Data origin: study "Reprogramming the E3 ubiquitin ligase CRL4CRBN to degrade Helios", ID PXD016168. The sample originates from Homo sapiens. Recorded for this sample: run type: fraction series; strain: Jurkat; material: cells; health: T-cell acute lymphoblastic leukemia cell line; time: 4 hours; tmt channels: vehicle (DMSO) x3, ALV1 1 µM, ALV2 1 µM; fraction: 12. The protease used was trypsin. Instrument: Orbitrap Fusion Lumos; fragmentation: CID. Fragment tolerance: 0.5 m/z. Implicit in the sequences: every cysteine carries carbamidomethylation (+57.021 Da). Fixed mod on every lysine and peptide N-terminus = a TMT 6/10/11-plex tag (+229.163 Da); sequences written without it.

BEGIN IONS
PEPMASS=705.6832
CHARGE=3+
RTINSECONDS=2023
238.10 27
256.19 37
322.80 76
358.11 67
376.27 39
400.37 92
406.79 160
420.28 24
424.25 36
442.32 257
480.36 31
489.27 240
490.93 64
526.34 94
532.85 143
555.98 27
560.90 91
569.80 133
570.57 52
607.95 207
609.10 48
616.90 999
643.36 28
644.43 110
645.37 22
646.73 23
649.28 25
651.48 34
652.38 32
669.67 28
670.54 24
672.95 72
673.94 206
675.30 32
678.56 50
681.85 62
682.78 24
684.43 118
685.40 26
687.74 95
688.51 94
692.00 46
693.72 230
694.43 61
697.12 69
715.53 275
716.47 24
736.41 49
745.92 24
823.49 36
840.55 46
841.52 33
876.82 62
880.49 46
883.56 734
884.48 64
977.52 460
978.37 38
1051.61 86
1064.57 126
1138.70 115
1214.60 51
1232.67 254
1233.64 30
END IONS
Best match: AVPM[Oxidation]APAPASPGSSNDSSAR (prob. 99%)
Modifications: oxidation on M4; Calculated mass: 2114.0265 Da; Bond coverage: 11 of 19; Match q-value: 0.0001; Protein: Microtubule-associated protein 1S (MAP1S, Q66K74); Protein positions: 750-769; Species: Homo sapiens; Stretches of unproven order: A1-V2, P3-M4, P8-A9, N15-D16, S17-R20
Fragment assignments: b2 (400.37), b6 2+ (406.79), y4 (420.28), b7 2+ (442.32), y10 2+ (489.27), b9 2+ (526.34), y11 2+ (532.85), b10-H2O 2+ (560.90), b10 2+ (569.80), y13-H2O 2+ (607.95), y13 2+ (616.90), b4 (644.43), b4 M+1 (645.37), y6 (649.28), b5 (715.53), b5 M+1 (716.47), y8 (823.49), y9 (880.49), b7 (883.56), b7 M+1 (884.48), y10 (977.52), y10 M+1 (978.37), b9 (1051.61), y11 (1064.57), b10 (1138.70), y13-H2O (1214.60), y13 (1232.67), y13 M+1 (1233.64)